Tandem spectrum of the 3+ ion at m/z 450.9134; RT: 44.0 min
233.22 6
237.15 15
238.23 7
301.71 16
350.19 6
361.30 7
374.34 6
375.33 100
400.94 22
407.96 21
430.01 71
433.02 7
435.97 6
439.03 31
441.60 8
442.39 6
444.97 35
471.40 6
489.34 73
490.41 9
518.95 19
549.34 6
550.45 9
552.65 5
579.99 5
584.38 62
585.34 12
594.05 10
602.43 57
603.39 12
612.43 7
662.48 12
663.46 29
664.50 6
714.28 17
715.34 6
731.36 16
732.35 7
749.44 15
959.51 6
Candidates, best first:
1. [+57.0215]-EKATDFIDKVK: 0.40
2. EK[+57.0215]ATDFIDKVK: 0.25
3. E[+57.0215]KATDFIDKVK: 0.10
Same sequence; the site is what is uncertain.
Labelled peaks, assuming the first:
301.71 → b5^2 or y5^2
374.34 → y3
375.33 → y6^2 or b6^2
433.02 → y7^2
444.97 → precursor-H2O^3
471.40 → y4-H2O
489.34 → y4
490.41 → y4 13C
518.95 → y9^2
594.05 → b10-H2O^2
602.43 → y5
603.39 → y5 13C
731.36 → b6-H2O or y6-H2O
749.44 → y6 or b6
959.51 → b8-H2O

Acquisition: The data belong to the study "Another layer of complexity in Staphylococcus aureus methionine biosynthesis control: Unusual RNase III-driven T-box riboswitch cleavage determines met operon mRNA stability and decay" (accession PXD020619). Derived from Staphylococcus aureus subsp. aureus str. Newman. Protein cleavage by trypsin. Fragmentation by CID. Fragment tolerance: 0.5 m/z.